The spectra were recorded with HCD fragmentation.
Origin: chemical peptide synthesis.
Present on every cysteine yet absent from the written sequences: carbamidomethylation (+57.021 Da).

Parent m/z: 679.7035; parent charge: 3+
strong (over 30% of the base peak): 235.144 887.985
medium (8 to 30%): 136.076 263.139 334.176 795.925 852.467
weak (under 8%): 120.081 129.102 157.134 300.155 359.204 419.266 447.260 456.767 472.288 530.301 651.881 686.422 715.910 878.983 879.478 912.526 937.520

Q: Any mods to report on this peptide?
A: The answer is no.

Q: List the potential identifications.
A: YVAICQPLRYSTLLSPR
Estimated confidence: confident, 99%

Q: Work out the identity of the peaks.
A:
136.076,Y immonium
235.144,a2
263.139,b2
334.176,b3
359.204,y3
419.266,a4
447.260,b4
472.288,y4
651.881,y11^2
686.422,y6
715.910,y12^2
795.925,y13^2
852.467,y14^2
878.983,y15-18^2
879.478,y15-17^2
887.985,y15^2
937.520,y16^2

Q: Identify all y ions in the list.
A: y3, y4, y6, y11, y12, y13, y14, y15 and y16.